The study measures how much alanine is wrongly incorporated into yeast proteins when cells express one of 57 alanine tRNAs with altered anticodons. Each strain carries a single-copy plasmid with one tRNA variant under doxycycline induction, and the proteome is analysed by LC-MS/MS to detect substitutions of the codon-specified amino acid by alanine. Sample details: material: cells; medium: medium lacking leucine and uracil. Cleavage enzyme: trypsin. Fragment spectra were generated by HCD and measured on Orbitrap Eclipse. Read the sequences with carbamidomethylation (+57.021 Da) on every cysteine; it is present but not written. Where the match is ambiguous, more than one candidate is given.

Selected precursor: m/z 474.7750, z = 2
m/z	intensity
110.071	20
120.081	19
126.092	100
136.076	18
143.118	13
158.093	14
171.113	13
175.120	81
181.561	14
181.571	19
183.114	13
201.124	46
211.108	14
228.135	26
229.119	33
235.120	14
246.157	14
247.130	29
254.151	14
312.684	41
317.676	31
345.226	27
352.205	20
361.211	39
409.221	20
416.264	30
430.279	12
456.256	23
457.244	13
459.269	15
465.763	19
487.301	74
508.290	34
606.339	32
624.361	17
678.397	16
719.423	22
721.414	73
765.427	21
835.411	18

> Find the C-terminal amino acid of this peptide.
R = arginine.

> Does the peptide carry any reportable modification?
Yes (acetylation on K2).

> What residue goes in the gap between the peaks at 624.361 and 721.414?
A gap of 97.053 fits proline (P), residue mass 97.053.

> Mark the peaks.
175.120 y1 +R
246.157 y2 +A
430.279 y4 +LA
487.301 y5 +G
624.361 y6 +H
312.684 y6^2+
721.414 y7 +P
361.211 y7^2+
228.135 b2 +GK(ac)
158.093 y1-17
211.108 b2-17
171.113 internal GL
235.120 internal PH
110.071 imm H
126.092 imm K(ac)-17
143.118 imm K(ac)

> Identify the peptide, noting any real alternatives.
GK(ac)PHGLAAR [0.98]

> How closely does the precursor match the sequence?
A theoretical m/z of 474.7723 puts the error at +5.6 ppm.

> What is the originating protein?
Large ribosomal subunit protein uL16 (RPL10, P41805), residues 120 to 128.